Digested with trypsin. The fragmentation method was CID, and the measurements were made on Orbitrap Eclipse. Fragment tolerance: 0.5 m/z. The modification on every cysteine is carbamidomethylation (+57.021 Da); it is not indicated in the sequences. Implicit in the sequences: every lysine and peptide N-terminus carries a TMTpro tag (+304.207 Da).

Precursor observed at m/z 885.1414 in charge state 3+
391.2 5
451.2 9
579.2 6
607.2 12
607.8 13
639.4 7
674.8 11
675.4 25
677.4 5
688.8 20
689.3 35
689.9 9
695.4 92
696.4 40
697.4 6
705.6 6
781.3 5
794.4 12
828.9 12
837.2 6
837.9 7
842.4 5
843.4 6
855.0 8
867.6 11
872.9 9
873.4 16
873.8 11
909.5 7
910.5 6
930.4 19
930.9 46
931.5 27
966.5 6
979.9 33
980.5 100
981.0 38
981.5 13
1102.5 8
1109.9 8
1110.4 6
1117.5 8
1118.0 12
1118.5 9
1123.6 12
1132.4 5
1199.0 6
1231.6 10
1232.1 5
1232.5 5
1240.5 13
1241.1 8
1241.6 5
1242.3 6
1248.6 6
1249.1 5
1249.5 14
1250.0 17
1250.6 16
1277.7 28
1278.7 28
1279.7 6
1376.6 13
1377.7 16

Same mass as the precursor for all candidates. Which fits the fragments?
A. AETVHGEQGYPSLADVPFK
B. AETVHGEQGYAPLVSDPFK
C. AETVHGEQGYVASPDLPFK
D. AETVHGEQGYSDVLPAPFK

A

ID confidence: 0.99
Fragment annotation:
451.2: y1
607.8: b9²⁺
639.4: y9²⁺
689.3: b10²⁺
695.4: y3
696.4: y3 isotope
781.3: b12²⁺
794.4: y4
828.9: b13-NH3²⁺ or b13-H2O²⁺
837.9: b13²⁺
842.4: b5
873.4: b14²⁺
909.5: y5
930.9: b15²⁺
979.9: b16²⁺
980.5: y6
1102.5: b18²⁺
1277.7: y9
1278.7: y9 isotope
1376.6: b10